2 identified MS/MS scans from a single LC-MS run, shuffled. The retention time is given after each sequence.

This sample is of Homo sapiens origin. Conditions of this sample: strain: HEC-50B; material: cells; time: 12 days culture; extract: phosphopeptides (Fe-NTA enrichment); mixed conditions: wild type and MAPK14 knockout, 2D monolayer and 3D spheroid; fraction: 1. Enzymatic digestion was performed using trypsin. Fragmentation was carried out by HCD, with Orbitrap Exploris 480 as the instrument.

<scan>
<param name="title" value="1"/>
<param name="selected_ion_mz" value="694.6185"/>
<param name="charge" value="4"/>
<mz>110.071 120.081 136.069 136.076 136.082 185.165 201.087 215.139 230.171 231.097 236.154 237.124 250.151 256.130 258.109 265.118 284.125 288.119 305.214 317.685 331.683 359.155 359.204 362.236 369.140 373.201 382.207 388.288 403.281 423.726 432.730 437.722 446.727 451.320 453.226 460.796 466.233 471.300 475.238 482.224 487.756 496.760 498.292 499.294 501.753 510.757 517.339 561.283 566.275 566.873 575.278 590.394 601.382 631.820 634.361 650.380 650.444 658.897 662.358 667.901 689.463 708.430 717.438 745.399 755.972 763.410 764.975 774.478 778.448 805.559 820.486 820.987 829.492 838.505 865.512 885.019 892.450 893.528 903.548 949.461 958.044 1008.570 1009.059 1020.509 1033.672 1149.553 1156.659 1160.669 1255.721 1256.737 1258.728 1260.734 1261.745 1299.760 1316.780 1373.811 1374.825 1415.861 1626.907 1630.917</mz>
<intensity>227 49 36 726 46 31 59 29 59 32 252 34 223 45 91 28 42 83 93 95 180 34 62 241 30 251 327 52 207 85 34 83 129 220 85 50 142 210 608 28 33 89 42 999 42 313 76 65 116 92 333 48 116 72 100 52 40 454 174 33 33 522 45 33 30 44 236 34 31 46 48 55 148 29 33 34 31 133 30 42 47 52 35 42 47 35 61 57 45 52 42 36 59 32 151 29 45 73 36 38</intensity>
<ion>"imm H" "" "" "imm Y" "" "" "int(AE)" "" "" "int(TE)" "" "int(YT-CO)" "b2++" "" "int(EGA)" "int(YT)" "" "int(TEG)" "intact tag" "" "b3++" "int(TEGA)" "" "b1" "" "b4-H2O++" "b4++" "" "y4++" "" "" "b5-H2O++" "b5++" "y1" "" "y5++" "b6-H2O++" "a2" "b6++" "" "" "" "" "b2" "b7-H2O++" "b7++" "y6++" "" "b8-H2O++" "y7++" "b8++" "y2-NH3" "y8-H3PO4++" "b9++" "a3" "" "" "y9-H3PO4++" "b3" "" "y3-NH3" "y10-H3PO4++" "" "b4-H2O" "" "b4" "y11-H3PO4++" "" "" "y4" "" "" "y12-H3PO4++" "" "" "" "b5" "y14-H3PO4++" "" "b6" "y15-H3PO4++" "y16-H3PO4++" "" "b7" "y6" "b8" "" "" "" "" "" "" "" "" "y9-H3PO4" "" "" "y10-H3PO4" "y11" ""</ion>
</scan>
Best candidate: [TMTpro]-GHYTEGAELVDS[Phospho]VLDVVRK[TMTpro]
Reliability: 0.99
tR = 77.3 min

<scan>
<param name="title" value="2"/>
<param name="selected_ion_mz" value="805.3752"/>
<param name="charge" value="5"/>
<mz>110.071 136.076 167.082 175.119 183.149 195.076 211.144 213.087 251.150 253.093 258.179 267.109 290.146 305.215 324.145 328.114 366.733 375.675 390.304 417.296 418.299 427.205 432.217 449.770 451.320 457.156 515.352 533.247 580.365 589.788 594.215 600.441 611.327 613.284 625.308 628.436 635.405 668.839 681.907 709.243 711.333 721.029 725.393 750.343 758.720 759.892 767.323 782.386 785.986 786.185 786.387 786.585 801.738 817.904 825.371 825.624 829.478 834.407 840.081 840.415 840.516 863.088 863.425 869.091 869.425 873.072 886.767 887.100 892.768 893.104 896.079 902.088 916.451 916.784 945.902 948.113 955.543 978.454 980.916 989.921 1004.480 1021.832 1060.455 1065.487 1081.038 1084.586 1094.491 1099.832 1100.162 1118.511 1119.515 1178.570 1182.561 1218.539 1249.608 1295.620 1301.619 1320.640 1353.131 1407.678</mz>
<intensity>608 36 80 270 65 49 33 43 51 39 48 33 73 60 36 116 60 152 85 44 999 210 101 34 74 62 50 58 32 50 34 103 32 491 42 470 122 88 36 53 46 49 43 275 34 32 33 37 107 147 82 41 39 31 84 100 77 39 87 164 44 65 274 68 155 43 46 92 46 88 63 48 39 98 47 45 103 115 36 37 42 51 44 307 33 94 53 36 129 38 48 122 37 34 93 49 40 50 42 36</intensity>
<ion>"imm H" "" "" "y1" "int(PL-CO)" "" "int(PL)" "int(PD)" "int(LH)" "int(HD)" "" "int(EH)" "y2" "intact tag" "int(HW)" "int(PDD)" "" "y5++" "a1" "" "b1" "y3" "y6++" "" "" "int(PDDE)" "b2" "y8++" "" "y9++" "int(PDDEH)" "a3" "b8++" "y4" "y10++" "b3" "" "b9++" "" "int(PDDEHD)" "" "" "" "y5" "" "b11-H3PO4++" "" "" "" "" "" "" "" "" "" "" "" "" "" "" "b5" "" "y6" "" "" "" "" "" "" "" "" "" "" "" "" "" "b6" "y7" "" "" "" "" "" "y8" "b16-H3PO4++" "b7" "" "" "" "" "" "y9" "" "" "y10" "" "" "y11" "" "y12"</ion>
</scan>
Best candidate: [TMTpro]-LPLPDDEHDLS[Phospho]DRELELEDSAALSDLHWHDR
Reliability: 0.90
tR = 74.9 min